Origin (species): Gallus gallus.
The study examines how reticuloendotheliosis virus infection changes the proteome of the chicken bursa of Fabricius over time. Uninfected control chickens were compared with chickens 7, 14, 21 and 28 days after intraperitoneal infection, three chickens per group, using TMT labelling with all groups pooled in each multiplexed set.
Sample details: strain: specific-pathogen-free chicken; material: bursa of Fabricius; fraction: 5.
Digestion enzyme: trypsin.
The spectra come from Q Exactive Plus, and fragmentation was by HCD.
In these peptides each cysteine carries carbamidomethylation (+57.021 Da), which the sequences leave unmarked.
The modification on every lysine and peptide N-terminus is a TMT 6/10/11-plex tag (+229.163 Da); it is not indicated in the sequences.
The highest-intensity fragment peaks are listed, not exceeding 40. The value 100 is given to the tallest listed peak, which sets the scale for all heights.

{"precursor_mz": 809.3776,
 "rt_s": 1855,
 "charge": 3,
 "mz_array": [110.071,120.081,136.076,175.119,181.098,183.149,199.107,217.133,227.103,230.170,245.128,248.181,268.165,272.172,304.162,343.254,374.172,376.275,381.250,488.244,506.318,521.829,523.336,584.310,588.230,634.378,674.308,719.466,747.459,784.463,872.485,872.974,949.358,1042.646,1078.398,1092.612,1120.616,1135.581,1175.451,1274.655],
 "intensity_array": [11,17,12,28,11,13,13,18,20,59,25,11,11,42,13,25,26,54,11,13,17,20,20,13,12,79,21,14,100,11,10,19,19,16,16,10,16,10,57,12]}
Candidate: LYQIPFEMPECDGESEPR (confidence 99%)
Theoretical neutral mass: 2425.1133 Da | Precursor error: -1.0 ppm | Bond coverage: 12 of 17 | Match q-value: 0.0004 | Organism: Gallus gallus | Precursor neutral mass: 2425.111 Da
Peak labels:
b4 747.459
b3 634.378
intact tag 230.170
y10 1175.451
y2 272.172
y1 175.119
internal PFE 374.172
b1 343.254
internal PF 245.128
y6 674.308
internal PE 227.103
y8 949.358
internal PF-CO 217.133
imm F 120.081
b2 506.318
b7 1120.616
y9 1078.398
a4 719.466
y4 488.244
internal PE-CO 199.107
y10(2+) 588.230
imm Y 136.076